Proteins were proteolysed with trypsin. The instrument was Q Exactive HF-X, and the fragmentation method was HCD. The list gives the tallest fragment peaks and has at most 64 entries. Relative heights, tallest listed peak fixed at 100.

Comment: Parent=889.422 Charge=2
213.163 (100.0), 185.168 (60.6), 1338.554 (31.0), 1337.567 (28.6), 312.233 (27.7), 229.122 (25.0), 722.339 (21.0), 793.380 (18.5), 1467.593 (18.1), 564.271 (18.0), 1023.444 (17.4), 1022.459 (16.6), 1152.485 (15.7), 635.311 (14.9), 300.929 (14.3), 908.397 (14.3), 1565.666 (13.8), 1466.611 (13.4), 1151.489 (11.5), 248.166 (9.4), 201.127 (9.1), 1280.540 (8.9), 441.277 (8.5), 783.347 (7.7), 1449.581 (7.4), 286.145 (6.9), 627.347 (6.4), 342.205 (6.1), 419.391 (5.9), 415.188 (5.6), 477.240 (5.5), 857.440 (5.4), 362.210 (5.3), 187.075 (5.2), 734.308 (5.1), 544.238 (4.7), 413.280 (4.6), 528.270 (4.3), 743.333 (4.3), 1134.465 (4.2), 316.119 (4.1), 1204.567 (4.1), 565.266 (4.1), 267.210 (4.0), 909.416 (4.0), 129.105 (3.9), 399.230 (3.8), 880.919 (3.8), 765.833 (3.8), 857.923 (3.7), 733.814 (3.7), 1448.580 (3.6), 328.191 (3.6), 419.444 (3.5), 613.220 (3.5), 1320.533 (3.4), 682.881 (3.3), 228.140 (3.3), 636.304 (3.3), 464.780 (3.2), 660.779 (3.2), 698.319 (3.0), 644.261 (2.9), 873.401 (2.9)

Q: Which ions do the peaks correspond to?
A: 248.166 = y2, 362.210 = y3, 477.240 = y4, 564.271 = y5, 635.311 = y6, 722.339 = y7, 793.380 = y8, 908.397 = y9, 1022.459 = y10, 1151.489 = y11, 1280.540 = y12, 1337.567 = y13, 1466.611 = y14, 733.814 = y14(2+), 1565.666 = y15, 783.347 = y15(2+), 213.163 = b2, 312.233 = b3, 441.277 = b4, 627.347 = b6, 129.105 = y1-H2O, 1134.465 = y11-NH3, 1320.533 = y13-NH3, 660.779 = y13-NH3(2+), 1448.580 = y14-H2O, 1449.581 = y14-NH3, 185.168 = a2, 413.280 = a4, 880.919 = parent-NH3(2+), 187.075 = internal EG, 201.127 = internal VE-CO, 229.122 = internal VE, 286.145 = internal VEG, 316.119 = internal EGE, 342.205 = internal IVE, 399.230 = internal IVEG, 415.188 = internal VEGE, 1152.485 = y11 iso1

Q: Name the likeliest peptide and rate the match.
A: {"VIVEGEENDASASDNTK": "high, 99%"}

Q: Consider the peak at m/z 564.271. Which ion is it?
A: mz=564.271; ion=y5; description=the last 5 residues (SDNTK), charge 1+

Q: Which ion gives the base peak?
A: The identity of the m/z 213.163 peak is b2: the first 2 residues (VI), charge 1+.

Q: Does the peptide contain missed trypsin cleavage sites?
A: No site was missed.